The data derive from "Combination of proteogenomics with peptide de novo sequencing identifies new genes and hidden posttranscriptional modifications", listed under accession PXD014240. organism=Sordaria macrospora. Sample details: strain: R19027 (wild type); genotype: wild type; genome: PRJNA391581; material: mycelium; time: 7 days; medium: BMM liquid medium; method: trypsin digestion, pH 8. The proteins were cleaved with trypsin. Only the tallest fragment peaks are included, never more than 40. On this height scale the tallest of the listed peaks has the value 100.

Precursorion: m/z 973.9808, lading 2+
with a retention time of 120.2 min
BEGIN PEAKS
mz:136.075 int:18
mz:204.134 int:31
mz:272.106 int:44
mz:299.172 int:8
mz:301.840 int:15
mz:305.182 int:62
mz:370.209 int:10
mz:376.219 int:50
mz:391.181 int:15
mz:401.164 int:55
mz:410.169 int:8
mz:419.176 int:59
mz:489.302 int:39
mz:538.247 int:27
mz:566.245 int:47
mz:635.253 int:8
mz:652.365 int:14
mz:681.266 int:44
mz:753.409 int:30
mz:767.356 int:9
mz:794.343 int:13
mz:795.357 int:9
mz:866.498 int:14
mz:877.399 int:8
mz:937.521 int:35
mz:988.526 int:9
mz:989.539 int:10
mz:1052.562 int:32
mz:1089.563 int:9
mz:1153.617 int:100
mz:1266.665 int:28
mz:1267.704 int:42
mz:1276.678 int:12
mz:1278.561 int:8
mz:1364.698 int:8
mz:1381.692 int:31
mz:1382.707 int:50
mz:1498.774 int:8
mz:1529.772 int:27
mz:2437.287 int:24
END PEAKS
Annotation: 204.134 = y2 +GK | 305.182 = y3 +T | 376.219 = y4 +A | 489.302 = y5 +L | 652.365 = y6 +Y | 753.409 = y7 +T | 866.498 = y8 +L | 1052.562 = y10 +DA | 1153.617 = y11 +T | 272.106 = b2 +C(pyrocam)K | 419.176 = b3 +F | 566.245 = b4 +F | 681.266 = b5 +D | 794.343 = b6 +L | 1364.698 = y13-NH3 | 401.164 = b3-H2O | 877.399 = b7-H2O | 1278.561 = b11-NH3 | 391.181 = a3 | 538.247 = a4 | 410.169 = FFD internal | 136.075 = immonium Y
Candidate sequences:
* C(pyrocam)KFFDLTDALTYLATGK (75%)